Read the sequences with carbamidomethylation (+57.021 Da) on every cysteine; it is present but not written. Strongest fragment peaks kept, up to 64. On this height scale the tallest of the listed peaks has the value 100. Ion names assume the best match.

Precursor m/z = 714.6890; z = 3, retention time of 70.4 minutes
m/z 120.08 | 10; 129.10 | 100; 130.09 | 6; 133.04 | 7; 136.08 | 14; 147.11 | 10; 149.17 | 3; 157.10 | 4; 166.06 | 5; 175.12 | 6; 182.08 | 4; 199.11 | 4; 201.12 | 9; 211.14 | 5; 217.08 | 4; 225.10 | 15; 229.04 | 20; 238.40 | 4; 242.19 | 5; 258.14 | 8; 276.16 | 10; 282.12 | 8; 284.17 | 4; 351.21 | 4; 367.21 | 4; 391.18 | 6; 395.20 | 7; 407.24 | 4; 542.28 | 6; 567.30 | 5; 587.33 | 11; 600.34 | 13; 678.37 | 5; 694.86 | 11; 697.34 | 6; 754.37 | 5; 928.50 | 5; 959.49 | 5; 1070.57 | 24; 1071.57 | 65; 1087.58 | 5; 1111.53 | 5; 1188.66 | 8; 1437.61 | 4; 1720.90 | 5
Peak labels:
147.11: y1+ +K
276.16: y2+ +E
587.33: y5+ +PTI
694.86: y12++
959.49: y17++
225.10: b2+ +SH
282.12: b3+ +G
395.20: b4+ +I
542.28: b5+ +F
129.10: y1-H2O+
130.09: y1-NH3+
258.14: y2-H2O+
367.21: a4+
120.08: imm. F
Proposed peptide: SHGIFPDPSKDM[Oxidation]QVPTIEK [fairly high, 90%]
Modifications: oxidation on M12 | Elemental formula: C94H148N24O31S | Calculated mass: 2141.0463 Da | Bonds covered: 8 of 18 | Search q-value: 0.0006 | From protein: Protein piccolo (PCLO, Q9Y6V0) | Species: Homo sapiens

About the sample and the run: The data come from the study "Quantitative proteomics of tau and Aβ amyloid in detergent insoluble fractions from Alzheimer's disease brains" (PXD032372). Origin (species): Homo sapiens. Peptides were generated by digestion with trypsin. Which instrument and fragmentation? Orbitrap Eclipse and HCD.